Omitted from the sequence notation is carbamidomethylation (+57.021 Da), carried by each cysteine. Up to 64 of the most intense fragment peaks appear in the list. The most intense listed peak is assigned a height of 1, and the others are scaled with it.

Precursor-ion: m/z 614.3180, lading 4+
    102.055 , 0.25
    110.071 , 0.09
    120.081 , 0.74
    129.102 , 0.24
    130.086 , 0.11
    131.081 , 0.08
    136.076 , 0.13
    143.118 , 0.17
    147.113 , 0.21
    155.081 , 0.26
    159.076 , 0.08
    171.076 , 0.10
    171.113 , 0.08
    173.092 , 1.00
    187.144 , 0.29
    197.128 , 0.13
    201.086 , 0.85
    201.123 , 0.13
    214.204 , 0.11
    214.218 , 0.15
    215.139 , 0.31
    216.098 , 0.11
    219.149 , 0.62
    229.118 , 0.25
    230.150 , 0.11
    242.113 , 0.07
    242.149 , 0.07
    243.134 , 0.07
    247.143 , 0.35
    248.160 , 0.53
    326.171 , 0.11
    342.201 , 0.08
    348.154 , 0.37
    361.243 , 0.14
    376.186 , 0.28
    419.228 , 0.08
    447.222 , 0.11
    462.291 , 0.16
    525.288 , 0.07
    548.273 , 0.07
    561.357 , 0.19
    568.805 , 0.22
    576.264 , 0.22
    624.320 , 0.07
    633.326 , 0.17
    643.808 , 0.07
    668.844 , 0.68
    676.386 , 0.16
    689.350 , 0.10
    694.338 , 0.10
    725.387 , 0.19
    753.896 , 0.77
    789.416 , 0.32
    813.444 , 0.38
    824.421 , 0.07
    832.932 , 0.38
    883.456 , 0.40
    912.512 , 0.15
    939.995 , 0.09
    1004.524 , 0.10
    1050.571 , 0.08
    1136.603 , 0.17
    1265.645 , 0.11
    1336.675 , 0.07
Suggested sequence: AEFVEITSAGLAESHVHDVTITK
P(correct): 0.99
Modifications: none
Chemical formula: C108H172N28O37
Theoretical neutral mass: 2453.2438 Da
Share of listed intensity explained: 92%
Cleavages seen: 21 of 22
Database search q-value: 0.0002
Neutral mass: 2453.243 Da
Residues whose order the peaks leave open: A1-E2
Explained peaks:
147.11 → y1+
248.16 → y2+
361.24 → y3+
462.29 → y4+
561.36 → y5+
676.39 → y6+
813.44 → y7+
912.51 → y8+
525.29 → y9++
1136.60 → y10+
568.81 → y10++
1265.65 → y11+
633.33 → y11++
1336.68 → y12+
668.84 → y12++
725.39 → y13++
753.90 → y14++
789.42 → y15++
832.93 → y16++
883.46 → y17++
940.00 → y18++
1004.52 → y19++
201.09 → b2+
348.15 → b3+
447.22 → b4+
576.26 → b5+
689.35 → b6+
129.10 → y1-H2O+
130.09 → y1-NH3+
230.15 → y2-H2O+
624.32 → y11-H2O++
824.42 → y16-NH3++
173.09 → a2+
419.23 → a4+
548.27 → a5+
131.08 → internal SA-CO
143.12 → internal GL-CO
159.08 → internal SA
171.11 → internal GL
187.14 → internal IT-CO
197.13 → internal IT-H2O
201.12 → internal VT
215.14 → internal IT
216.10 → internal SAG
219.15 → internal FV-CO
229.12 → internal VE
242.15 → internal AGL
243.13 → internal EI
247.14 → internal FV
342.20 → internal VEI
376.19 → internal EFV
102.06 → Imm-E
110.07 → Imm-H
120.08 → Imm-F

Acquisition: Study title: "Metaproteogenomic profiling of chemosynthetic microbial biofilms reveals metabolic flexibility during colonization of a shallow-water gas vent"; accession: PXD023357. Sample conditions: organism: microbial mat metagenome (Epsilon- and Gammaproteobacteria); material: filamentous microbial biofilm; setting: shallow-water marine gas vent, about 3 m depth; extract: total protein, Laemmli buffer and urea, in-gel trypsin digest; method: label-free nanoLC-MS/MS, C18, Q Exactive HF, data-dependent acquisition. The digest was prepared with trypsin.